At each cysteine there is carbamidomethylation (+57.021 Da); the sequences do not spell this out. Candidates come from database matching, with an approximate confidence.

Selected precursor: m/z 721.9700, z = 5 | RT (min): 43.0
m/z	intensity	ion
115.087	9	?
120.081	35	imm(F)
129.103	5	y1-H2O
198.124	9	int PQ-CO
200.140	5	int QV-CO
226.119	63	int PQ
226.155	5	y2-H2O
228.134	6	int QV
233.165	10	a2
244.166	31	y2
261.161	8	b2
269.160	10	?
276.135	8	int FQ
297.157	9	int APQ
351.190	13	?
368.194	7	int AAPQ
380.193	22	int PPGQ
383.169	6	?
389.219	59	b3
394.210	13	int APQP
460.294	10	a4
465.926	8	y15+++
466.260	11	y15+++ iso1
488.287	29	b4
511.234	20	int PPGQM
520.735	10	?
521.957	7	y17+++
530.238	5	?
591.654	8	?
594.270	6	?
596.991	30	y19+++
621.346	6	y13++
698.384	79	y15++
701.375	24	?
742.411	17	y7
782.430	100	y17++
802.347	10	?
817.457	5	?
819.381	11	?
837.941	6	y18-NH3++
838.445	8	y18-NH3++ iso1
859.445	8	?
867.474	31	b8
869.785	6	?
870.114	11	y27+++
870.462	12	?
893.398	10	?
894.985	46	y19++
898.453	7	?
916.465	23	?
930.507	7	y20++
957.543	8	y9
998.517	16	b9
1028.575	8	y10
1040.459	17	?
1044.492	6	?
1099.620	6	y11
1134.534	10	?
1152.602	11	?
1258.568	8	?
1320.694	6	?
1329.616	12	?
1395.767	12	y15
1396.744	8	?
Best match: IFQVPPGQMPN(+0.98)GNFFAAPQPAPGAAAASKPNSTVPK [70%] or IFQVPPGQMPNGN(+0.98)FFAAPQPAPGAAAASKPNSTVPK [15%] or another sequence or form [15%]
Too few site-determining ions to place the modification firmly.
From protein: DnaJ homolog subfamily C member 14 (DNAJC14, Q6Y2X3) | Residues: 650-685 | Species: Homo sapiens

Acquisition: Source species: Homo sapiens. Proteolysis: trypsin. Fragmentation = HCD.